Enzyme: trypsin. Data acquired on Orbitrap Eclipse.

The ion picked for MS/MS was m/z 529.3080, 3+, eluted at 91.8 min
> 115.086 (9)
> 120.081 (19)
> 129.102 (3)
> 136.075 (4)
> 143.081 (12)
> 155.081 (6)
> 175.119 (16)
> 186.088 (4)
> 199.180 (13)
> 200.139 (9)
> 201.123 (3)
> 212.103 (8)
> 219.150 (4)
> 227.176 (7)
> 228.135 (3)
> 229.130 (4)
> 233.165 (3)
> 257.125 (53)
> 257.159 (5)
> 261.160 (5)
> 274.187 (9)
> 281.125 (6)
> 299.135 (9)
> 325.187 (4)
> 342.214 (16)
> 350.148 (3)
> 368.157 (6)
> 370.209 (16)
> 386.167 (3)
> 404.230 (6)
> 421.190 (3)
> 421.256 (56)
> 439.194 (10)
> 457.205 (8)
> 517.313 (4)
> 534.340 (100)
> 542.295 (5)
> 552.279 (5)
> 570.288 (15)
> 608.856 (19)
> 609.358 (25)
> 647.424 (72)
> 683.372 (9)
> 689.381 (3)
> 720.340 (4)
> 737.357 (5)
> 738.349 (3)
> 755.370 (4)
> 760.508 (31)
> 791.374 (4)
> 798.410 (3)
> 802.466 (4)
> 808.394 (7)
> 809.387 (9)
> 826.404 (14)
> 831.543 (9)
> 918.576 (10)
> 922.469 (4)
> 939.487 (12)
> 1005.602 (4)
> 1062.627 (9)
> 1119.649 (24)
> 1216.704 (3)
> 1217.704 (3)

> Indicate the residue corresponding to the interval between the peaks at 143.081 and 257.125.
It works out to 114.044, which fits asparagine (N) (residue mass 114.043).

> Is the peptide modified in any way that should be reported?
Nope.

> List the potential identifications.
AANLPGGSSALIIFVR
Est. probability: 0.99

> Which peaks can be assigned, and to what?
175.12 = y1 | 274.19 = y2 | 421.26 = y3 | 534.34 = y4 | 647.42 = y5 | 760.51 = y6 | 831.54 = y7 | 918.58 = y8 | 1005.60 = y9 | 1062.63 = y10 | 1119.65 = y11 | 1216.70 = y12 | 608.86 = y12++ | 143.08 = b2 | 257.13 = b3 | 370.21 = b4 | 755.37 = b9 | 826.40 = b10 | 939.49 = b11 | 257.16 = y2-NH3 | 404.23 = y3-NH3 | 517.31 = y4-NH3 | 737.36 = b9-H2O | 738.35 = b9-NH3 | 808.39 = b10-H2O | 922.47 = b11-NH3 | 115.09 = a2 | 229.13 = a3 | 342.21 = a4 | 798.41 = a10 | 155.08 = PG internal | 186.09 = AN internal | 199.18 = LI-CO internal | 200.14 = NL-CO internal | 212.10 = PGG internal | 227.18 = LI internal | 228.14 = NL internal | 233.17 = IF-CO internal | 261.16 = IF internal | 299.14 = PGGS internal | 325.19 = NLP internal | 386.17 = PGGSS internal | 457.21 = PGGSSA internal | 120.08 = Imm-F | 609.36 = y12++ 13C | 1217.70 = y12 13C

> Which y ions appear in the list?
y1, y2, y3, y4, y5, y6, y7, y8, y9, y10, y11 and y12.

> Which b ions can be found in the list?
b2, b3, b4, b9, b10 and b11.